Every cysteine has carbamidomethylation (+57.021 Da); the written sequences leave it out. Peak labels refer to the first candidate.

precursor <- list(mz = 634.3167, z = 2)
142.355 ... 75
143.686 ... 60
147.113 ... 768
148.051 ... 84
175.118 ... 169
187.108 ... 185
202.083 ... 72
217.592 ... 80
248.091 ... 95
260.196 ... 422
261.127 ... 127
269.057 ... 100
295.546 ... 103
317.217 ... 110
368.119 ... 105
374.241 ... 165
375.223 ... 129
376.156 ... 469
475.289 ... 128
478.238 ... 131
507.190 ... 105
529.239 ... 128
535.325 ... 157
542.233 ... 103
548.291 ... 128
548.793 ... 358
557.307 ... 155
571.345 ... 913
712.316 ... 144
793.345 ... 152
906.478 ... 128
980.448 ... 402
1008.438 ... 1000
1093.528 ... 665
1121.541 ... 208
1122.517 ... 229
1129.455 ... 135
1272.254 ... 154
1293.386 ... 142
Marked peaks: 147.113 y1 | 260.196 y2 | 317.217 y3 | 374.241 y4 | 475.289 y5 | 529.239 b5 | 548.291 y10^2+ | 793.345 b7 | 980.448 a10 | 1008.438 b10 | 1093.528 a11 | 1121.541 b11
Likeliest peptide: GDRAETYTGGLK (firm, 99%)
Formula: C53H86N16O20
Theoretical neutral mass: 1266.6204 Da
Precursor mass error: -1.2 ppm
Cleavages seen: 7 of 11
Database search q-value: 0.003
Taxon: Escherichia coli
Residues whose order the peaks leave open: G1-D2, R3-E5, T6-Y7

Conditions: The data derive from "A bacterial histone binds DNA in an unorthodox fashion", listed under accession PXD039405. The sample: organism: Bdellovibrio bacteriovorus; material: cells; extract: whole cell extract; method: Q Exactive, HCD, 120 min gradient. Cleaved with trypsin. The spectra were recorded with HCD fragmentation.